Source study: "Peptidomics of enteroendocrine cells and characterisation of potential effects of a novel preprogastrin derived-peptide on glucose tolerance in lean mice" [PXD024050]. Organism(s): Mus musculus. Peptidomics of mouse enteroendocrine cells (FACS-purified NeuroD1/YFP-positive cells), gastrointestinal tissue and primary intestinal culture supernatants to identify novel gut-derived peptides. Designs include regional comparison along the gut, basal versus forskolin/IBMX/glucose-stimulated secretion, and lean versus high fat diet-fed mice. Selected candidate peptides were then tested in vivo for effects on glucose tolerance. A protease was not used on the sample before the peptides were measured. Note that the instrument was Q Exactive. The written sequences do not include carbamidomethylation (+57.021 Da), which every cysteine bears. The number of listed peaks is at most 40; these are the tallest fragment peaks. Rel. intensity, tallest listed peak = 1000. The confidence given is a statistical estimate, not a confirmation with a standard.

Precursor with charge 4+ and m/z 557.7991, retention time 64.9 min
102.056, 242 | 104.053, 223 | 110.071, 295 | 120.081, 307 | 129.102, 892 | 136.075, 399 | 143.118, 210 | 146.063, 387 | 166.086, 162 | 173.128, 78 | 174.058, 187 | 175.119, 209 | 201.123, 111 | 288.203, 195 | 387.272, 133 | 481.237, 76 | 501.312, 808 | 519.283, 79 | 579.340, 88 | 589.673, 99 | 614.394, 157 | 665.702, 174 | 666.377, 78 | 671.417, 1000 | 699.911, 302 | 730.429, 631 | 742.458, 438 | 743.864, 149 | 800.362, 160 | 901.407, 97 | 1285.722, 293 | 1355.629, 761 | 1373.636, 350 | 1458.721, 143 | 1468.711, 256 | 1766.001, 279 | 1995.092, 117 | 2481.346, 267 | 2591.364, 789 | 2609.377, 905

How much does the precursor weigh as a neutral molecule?
2227.167 Da [(m/z − 1.00728) × 4].

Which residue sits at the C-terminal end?
R, arginine.

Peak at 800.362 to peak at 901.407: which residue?
For a gap of 101.045, the match is threonine (T), with residue mass 101.048.

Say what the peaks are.
175.119 (y1+ +R) | 288.203 (y2+ +L) | 387.272 (y3+ +V) | 501.312 (y4+ +N) | 614.394 (y5+ +L) | 671.417 (y6+ +G) | 742.458 (y7+ +A) | 800.362 (b7+) | 901.407 (b8+ +T) | 1373.636 (b13+) | 743.864 (b14++ +I) | 1766.001 (y17-H2O+) | 1355.629 (b13-H2O+) | 1468.711 (b14-H2O+)

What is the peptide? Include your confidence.
NDSQRQATKDAGTIAGLNVLR
Probability correct: 99%
Other possibilities: none close

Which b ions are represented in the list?
b7, b8, b13 and b14.

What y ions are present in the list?
y1, y2, y3, y4, y5, y6 and y7.

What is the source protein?
Heat shock cognate 71 kDa protein (Hspa8, P63017), residues 151 to 171.

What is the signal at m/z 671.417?
That peak, m/z 671.417, is y6+: the last 6 residues (GLNVLR), charge 1+.